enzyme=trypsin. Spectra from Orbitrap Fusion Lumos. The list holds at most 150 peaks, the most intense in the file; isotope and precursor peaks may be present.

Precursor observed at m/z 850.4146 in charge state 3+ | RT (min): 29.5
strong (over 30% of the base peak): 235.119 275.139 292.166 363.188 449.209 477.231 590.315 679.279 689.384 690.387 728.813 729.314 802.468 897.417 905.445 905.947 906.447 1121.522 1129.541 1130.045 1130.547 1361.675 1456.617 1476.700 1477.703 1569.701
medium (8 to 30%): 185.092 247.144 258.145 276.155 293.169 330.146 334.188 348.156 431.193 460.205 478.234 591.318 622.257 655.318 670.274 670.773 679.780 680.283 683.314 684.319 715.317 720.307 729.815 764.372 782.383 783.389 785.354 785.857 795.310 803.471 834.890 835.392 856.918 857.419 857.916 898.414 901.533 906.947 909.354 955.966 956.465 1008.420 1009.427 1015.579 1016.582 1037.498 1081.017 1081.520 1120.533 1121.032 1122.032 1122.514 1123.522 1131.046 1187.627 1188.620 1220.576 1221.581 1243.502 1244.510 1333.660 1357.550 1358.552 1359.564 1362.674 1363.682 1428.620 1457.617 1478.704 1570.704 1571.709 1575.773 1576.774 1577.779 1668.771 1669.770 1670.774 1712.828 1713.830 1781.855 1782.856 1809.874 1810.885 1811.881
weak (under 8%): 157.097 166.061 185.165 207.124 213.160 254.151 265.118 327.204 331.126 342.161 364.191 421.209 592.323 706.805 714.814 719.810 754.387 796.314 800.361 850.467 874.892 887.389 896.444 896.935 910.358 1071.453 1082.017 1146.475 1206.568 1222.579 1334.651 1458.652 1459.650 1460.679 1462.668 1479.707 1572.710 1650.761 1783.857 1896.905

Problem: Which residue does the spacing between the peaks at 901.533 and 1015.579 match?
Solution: The gap equals 114.046 and corresponds to asparagine (N), which has a residue mass of 114.043.

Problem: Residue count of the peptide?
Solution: Its length is 22 residues.

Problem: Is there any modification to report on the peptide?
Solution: Yes, this peptide has propionamide on C11.

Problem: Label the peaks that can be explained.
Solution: {"276.155": "y2 +EK", "363.188": "y3 +S", "477.231": "y4 +N", "590.315": "y5 +I", "689.384": "y6 +V", "802.468": "y7 +I", "901.533": "y8 +V", "1015.579": "y9 +N", "1187.627": "y11 +GD", "1361.675": "y12 +C[+71.0371]", "1476.700": "y13 +D", "1575.773": "y14 +V", "1712.828": "y15 +H", "856.918": "y15^2+", "1809.874": "y16 +P", "905.445": "y16^2+", "955.966": "y17^2+ +T", "1037.498": "y18^2+ +Y", "1081.017": "y19^2+ +S", "1129.541": "y20^2+ +P", "292.166": "b2 +YK", "258.145": "y2-H2O", "460.205": "y4-NH3", "896.444": "y16-H2O^2+", "896.935": "y16-NH3^2+", "1120.533": "y20-H2O^2+", "1121.032": "y20-NH3^2+", "275.139": "b2-NH3", "157.097": "internal-PS-CO", "185.092": "internal-PS", "185.165": "internal-VI-CO", "207.124": "internal-PH-CO", "213.160": "internal-VI", "235.119": "internal-PH", "265.118": "internal-YT", "327.204": "internal-NVI", "330.146": "internal-PSY-H2O", "331.126": "internal-NSE", "334.188": "internal-PHV", "348.156": "internal-PSY", "680.283": "internal-PHVDC[+71.0371]G", "683.314": "internal-PSYTPH", "293.169": "b2 M+1", "364.191": "y3 M+1", "478.234": "y4 M+1", "591.318": "y5 M+1", "592.323": "y5 M+2", "684.319": "internal-PSYTPH M+1", "690.387": "y6 M+1", "803.471": "y7 M+1", "857.419": "y15^2+ M+1", "857.916": "y15^2+ M+2", "905.947": "y16^2+ M+1", "906.447": "y16^2+ M+2", "906.947": "y16^2+ M+3", "956.465": "y17^2+ M+1", "1016.582": "y9 M+1", "1081.520": "y19^2+ M+1", "1082.017": "y19^2+ M+2", "1130.045": "y20^2+ M+1", "1130.547": "y20^2+ M+2", "1131.046": "y20^2+ M+3", "1362.674": "y12 M+1", "1363.682": "y12 M+2", "1477.703": "y13 M+1", "1478.704": "y13 M+2", "1479.707": "y13 M+3", "1576.774": "y14 M+1", "1577.779": "y14 M+2", "1713.830": "y15 M+1", "1810.885": "y16 M+1", "1811.881": "y16 M+2"}

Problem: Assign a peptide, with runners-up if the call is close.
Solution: YKPSYTPHVDC[+71.0371]GDNVIVINSEK
Probability correct: 90%